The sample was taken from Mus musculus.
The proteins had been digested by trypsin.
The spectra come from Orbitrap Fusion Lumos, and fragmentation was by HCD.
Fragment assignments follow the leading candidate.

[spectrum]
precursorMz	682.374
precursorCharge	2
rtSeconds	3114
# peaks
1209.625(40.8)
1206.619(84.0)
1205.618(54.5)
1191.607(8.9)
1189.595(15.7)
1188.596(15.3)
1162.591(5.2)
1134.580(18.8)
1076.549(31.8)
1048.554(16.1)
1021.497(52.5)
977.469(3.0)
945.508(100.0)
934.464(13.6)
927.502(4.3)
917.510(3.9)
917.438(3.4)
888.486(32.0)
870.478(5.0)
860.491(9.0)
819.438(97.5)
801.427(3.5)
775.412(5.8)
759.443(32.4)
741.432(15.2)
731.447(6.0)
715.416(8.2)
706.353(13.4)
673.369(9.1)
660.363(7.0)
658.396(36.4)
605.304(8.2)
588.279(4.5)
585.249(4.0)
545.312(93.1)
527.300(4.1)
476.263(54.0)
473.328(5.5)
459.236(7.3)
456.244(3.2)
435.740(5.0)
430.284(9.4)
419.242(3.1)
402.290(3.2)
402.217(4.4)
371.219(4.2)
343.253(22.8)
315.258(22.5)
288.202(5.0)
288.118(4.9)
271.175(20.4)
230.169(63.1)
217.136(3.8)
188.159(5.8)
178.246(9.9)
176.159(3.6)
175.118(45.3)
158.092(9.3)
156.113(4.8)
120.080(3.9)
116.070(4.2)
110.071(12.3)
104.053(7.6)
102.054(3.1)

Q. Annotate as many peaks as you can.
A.
175.118: y1
288.202: y2
419.242: y3
476.263: y4
605.304: y5
706.353: y6
819.438: y7
934.464: y8
1021.497: y9
343.253: b1
430.284: b2
545.312: b3
658.396: b4
759.443: b5
888.486: b6
945.508: b7
1076.549: b8
158.092: y1-NH3
271.175: y2-NH3
402.217: y3-NH3
459.236: y4-NH3
588.279: y5-NH3
801.427: y7-H2O
917.438: y8-NH3
527.300: b3-H2O
741.432: b5-H2O
870.478: b6-H2O
927.502: b7-H2O
315.258: a1
402.290: a2
731.447: a5
860.491: a6
917.510: a7
1048.554: a8
673.369: p-H2O^2
288.118: int(TEG)
102.054: Imm-E
104.053: Imm-M
230.169: intact tag

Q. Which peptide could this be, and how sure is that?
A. [TMT6plex]-LSN[Deamidated]LTEGMLR - very strong